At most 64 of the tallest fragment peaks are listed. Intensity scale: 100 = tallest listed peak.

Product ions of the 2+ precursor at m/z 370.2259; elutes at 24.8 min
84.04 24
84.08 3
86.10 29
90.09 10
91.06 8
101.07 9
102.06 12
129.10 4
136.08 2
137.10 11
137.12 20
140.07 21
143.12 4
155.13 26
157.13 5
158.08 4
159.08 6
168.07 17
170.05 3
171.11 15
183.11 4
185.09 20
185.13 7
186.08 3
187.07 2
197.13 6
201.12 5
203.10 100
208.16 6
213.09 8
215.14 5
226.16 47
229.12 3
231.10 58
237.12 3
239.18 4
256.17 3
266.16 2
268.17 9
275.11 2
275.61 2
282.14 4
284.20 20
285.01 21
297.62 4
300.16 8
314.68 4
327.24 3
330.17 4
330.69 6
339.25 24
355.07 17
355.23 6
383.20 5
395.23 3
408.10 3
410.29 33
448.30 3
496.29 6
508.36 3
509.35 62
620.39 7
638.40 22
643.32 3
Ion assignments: 155.13 (y1 +K[Label:13C(6)15N(2)]) | 226.16 (y2 +A) | 339.25 (y3 +L) | 410.29 (y4 +A) | 509.35 (y5 +V) | 638.40 (y6 +E) | 231.10 (b2 +TE) | 330.17 (b3 +V) | 137.12 (y1-H2O) | 208.16 (y2-H2O) | 620.39 (y6-H2O) | 213.09 (b2-H2O) | 203.10 (a2) | 143.12 (int VA-CO) | 157.13 (int AL-CO) | 171.11 (int VA) | 185.13 (int AL) | 201.12 (int EV-CO) | 229.12 (int EV) | 256.17 (int ALA) | 282.14 (int EVA-H2O) | 284.20 (int VAL) | 300.16 (int EVA) | 355.23 (int VALA) | 84.04 (E-H2O immonium) | 86.10 (L/I immonium) | 102.06 (E immonium)
Candidate sequences:
1. TEVALAK[Label:13C(6)15N(2)] | 99%
Calculated mass: 738.4367 Da | Error: +0.7 ppm | Matched intensity: 70% | Cleavages seen: 6 of 6 | Source protein: Microtubule-associated protein 4 (MAP4, P27816) | Location: 270-276 | Observed mass: 738.437 Da | Stretches of unproven order: none

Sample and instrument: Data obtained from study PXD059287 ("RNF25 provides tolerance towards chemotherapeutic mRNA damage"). Sample: Homo sapiens. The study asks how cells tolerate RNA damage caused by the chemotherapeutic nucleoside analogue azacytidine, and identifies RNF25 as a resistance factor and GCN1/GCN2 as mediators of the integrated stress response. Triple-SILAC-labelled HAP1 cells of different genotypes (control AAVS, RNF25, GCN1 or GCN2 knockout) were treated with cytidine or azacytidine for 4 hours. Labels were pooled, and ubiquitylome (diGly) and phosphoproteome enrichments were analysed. Sample conditions: strain: HAP1; material: cells; dose: 5 µM; time: 4 hours; extract: diGly (ubiquitin remnant) peptide enrichment. The digesting enzyme was trypsin. These are HCD spectra acquired on Q Exactive Plus.